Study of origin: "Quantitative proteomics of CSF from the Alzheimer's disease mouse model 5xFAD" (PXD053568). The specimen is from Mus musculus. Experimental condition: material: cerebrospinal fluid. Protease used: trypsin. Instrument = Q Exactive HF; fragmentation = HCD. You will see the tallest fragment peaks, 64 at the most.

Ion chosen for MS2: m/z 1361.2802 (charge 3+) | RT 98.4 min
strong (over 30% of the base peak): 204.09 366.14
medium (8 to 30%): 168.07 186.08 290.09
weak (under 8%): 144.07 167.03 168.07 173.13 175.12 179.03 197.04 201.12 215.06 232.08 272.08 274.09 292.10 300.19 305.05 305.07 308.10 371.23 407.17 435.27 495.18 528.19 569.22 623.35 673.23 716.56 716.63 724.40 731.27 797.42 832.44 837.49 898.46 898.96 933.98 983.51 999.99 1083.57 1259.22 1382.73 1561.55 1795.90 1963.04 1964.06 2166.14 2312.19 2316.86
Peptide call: TVVAPSTEGGLNLTSTFLR plus an N-glycan near 2118 Da; its composition is open, taking the precursor as the M+1 isotope peak
Probability: 90%
Identified fragments:
y1	175.12
y3	435.27
y5	623.35
y6	724.40
y7	837.49
y16++	832.44
b2	201.12
b3	300.19
b4	371.23
a2	173.13
oxonium HexNAc fragment	144.07
oxonium HexNAc-2H2O	168.07
oxonium HexNAc-H2O	186.08
oxonium HexNAc	204.09
oxonium HexHexNAc	366.14
oxonium Hex2HexNAc	528.19
Y1++	1083.57
Y0	1963.04
Y1	2166.14
Y1+Fuc	2312.19
Y0 13C	1964.06